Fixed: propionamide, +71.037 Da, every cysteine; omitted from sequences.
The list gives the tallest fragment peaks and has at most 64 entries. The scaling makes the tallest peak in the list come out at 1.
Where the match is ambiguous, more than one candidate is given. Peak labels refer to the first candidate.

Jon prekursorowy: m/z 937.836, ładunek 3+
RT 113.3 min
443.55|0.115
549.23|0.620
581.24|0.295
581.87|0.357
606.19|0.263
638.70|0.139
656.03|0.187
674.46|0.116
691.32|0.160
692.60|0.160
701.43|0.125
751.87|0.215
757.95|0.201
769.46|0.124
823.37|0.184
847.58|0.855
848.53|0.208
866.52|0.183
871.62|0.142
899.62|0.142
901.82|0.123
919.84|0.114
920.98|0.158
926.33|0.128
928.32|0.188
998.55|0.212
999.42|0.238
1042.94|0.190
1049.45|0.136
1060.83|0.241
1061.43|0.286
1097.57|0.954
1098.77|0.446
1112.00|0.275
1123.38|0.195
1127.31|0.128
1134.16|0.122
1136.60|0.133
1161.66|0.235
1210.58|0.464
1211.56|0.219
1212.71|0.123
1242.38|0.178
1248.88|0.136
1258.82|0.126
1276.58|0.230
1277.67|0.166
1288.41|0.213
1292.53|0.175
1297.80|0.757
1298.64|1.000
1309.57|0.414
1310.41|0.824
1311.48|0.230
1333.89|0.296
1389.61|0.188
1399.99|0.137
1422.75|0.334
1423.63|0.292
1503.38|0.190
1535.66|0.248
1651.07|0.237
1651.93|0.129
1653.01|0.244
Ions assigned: 691.32 = y6, 847.58 = y8, 1161.66 = y11, 581.24 = y11++, 1276.58 = y12, 1389.61 = y13, 751.87 = y14++, 1136.60 = y21++, 757.95 = y21+++, 899.62 = b9, 998.55 = b10, 1097.57 = b11, 549.23 = b11++, 1210.58 = b12, 1309.57 = b13, 1422.75 = b14, 1651.07 = b16, 1061.43 = b21++, 1112.00 = b22++, 1297.80 = b25++, 638.70 = y18+++ or y12++, 848.53 = y8 isotope, 1098.77 = b11 isotope, 1211.56 = b12 isotope, 1277.67 = y12 isotope, 1423.63 = b14 isotope, 1651.93 = b16 isotope
What it could be:
  AIAAVDRSDVVLVLIDGEKGVTEQDAK (99%)
Calculated mass: 2810.5026 Da; Bond coverage: 13 of 26; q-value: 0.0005; Residues the ladder does not order: A1-D6, R7-D9, G17-K19, G20-V21, E23-D25, A26-K27

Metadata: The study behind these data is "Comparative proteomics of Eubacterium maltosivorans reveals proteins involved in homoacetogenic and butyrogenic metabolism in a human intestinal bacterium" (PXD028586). Sample origin: Eubacterium maltosivorans. Experimental condition: material: cells; time: late exponential phase. The digestion used trypsin. Tandem mass spectra were obtained on LTQ Orbitrap by means of CID fragmentation. Expect fragment mass errors of up to 0.5 m/z.